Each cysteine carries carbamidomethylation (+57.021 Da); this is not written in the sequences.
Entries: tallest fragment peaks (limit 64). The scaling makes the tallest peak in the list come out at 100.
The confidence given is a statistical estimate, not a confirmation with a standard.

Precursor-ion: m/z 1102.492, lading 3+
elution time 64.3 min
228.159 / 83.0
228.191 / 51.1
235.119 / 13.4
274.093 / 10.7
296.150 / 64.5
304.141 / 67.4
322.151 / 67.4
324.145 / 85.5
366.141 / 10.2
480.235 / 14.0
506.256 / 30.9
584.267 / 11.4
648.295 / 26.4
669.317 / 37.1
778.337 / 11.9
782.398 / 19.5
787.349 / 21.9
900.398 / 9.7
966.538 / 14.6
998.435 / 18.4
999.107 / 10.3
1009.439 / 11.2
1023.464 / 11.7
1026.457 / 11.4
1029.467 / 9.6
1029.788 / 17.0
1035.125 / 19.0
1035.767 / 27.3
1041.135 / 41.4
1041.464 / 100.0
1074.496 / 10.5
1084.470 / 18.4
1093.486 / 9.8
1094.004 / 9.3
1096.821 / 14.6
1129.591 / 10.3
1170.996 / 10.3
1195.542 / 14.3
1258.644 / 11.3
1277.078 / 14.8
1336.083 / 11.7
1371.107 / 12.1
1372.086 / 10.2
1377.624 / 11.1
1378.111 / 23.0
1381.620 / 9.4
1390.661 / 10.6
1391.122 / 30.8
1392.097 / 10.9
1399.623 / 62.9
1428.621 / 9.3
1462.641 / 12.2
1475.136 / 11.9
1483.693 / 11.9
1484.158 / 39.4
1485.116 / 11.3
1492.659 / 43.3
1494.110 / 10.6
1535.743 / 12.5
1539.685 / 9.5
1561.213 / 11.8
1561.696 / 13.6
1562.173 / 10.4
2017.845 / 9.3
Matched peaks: 1041.46 (y27+++ 13C) | 324.15 (internal HW) | 322.15 (b3) | 304.14 (b3-H2O) | 296.15 (internal HW-CO) | 1399.62 (y25++) | 1492.66 (y26++) | 1041.14 (y27+++) | 1484.16 (y26-NH3++) | 669.32 (y6) | 506.26 (y5) | 1391.12 (y25-NH3++) | 787.35 (y13++) | 782.40 (y7) | 1084.47 (b10-H2O) | 1277.08 (y22++) | 966.54 (y9) | 1096.82 (parent-NH3+++) | 1195.54 (y21++) | 235.12 (internal PH) | 1371.11 (y24++) | 778.34 (y13-H2O++) | 1561.21 (y27++) | 1009.44 (y17++) | 1392.10 (b24-NH3++) | 1129.59 (y10) | 1093.49 (y19-H2O++) | 2017.85 (y17)
ID: SPHWGSTYSVSVVETDYDQYALLYSQGSK + a calcium ion in place of two protons (+37.947 Da) (site open) (40%)
Precursor neutral mass: 3304.454 Da

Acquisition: Material from Homo sapiens was analysed. Proteins were cut into peptides with trypsin. Fragmentation mode: HCD.